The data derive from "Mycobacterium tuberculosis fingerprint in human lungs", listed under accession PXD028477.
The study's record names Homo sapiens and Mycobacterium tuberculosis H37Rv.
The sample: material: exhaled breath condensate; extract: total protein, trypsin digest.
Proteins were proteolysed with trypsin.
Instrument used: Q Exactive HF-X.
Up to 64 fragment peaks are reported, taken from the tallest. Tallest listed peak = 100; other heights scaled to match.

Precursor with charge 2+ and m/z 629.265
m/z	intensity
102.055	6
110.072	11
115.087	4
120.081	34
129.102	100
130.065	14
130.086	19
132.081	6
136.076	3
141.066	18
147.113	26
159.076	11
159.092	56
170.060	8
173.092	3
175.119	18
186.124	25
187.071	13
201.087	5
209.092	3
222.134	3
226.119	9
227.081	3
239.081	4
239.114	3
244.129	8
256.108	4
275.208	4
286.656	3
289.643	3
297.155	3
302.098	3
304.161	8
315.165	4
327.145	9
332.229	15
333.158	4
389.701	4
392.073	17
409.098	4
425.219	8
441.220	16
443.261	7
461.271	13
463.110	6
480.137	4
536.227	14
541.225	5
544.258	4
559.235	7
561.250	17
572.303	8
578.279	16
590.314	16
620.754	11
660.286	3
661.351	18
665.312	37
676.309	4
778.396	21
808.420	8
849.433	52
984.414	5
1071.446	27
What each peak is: 102.055 (E immonium); 110.072 (H immonium); 159.092 (W immonium); 175.119 (y1); 289.643 (y4^2+); 304.161 (y2); 333.158 (y5^2+); 389.701 (y6^2+); 409.098 (b2); 425.219 (y7^2+); 441.220 (y3); 480.137 (b3); 536.227 (y8^2+); 561.250 (y4-NH3); 578.279 (y4); 620.754 (p-NH3^2+); 665.312 (y5); 778.396 (y6); 849.433 (y7); 1071.446 (y8)
Sequence: WC[Cysteinyl]ALSHHER
Reliability: good
PTMs: cysteinylation on C2 | Monoisotopic mass: 1256.5179 Da | Explained intensity: 41% | Bond coverage: 8 of 8 | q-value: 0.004 | From protein: Serotransferrin (TF, P02787) | Position in protein: 363-371 | Stretches of unproven order: none